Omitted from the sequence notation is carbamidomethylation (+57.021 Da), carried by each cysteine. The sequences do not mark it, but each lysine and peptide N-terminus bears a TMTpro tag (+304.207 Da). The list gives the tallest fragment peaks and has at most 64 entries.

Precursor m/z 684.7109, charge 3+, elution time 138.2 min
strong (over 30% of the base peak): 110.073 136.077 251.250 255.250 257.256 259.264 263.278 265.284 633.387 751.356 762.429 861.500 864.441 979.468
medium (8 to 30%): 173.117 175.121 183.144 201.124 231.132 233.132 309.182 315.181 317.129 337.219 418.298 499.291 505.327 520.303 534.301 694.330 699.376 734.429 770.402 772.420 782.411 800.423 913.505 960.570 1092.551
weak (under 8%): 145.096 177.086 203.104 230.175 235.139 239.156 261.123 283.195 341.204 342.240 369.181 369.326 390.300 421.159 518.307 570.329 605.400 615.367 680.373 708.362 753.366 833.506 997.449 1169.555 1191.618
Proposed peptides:
1. LSQEVVLDIGCPYVR: 0.99
Mods: only the fixed ones
Theoretical neutral mass: 2051.1046 Da
Precursor error: +3.1 ppm
Explained intensity: 34%
Bond coverage: 12 of 14
Assignments:
136.08 immonium Y
175.12 y1+
390.30 a1+
418.30 b1+
505.33 b2+
534.30 y4+
605.40 a3+
633.39 b3+
694.33 y5+
751.36 y6+
762.43 b4+
833.51 a5+
861.50 b5+
864.44 y7+
960.57 b6+
979.47 y8+
1092.55 y9+
1191.62 y10+

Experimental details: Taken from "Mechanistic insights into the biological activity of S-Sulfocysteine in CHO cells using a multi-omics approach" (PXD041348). The sample was sourced from Cricetulus griseus. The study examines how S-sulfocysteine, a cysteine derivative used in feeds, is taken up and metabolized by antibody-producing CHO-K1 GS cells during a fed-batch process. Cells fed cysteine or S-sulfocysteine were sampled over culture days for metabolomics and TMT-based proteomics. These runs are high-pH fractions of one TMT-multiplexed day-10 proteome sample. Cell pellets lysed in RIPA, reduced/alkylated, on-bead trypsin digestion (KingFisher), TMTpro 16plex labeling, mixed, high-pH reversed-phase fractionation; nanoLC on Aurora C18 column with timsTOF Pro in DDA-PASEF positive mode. Conditions of this sample: run type: fraction series; strain: CHO-K1 GS; material: cells; extract: tryptic peptides, high pH reversed-phase fraction; fraction: fraction 3. Enzyme used for proteolysis: trypsin. The instrument was timsTOF Pro.